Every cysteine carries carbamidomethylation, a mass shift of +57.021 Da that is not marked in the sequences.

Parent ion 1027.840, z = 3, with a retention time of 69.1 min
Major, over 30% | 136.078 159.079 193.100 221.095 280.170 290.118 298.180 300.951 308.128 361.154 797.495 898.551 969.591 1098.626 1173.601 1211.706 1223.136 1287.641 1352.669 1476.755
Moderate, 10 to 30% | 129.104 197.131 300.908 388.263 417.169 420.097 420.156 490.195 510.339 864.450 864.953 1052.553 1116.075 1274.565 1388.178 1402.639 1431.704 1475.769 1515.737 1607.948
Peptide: GYSAEEVDQFLDLVIKDYNTYNDEIK
ID confidence: good, 90%
Alternatives: none
Modified residues: none; Elemental formula: C138H205N31O49; Intensity explained: 49%; Bonds covered: 10 of 25; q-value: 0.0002; Protein match: Cell division protein (gpsB, A0A1D2KLB5); Taxon: Brochothrix thermosphacta; Precursor neutral mass: 3080.498 Da; Order not fixed by the main ion series: G1-Y2, A4-E5, Q9-D12, L13-V14, D17-K26
Peak identities: 1274.565 is y(10), 1402.639 is y(11) +K, 1515.737 is y(12) +I, 864.450 is y(14)++ +LV, 1116.075 is y(18)++, 1173.601 is y(19)++ +D, 1223.136 is y(20)++ +V, 1287.641 is y(21)++ +E, 221.095 is b(2) +GY, 308.128 is b(3) +S, 129.104 is y(1)-H2O, 290.118 is b(3)-H2O, 361.154 is b(4)-H2O, 490.195 is b(5)-H2O, 193.100 is a(2), 159.079 is int(SA), 417.169 is int(SAEE), 136.078 is imm. Y, 864.953 is y(14)++ isotope

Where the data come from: Sample details: material: bacterial cells; medium: meat simulation medium; time: exponential growth phase. For digestion, trypsin was used. The fragmentation method was HCD, and the measurements were made on Q Exactive HF-X.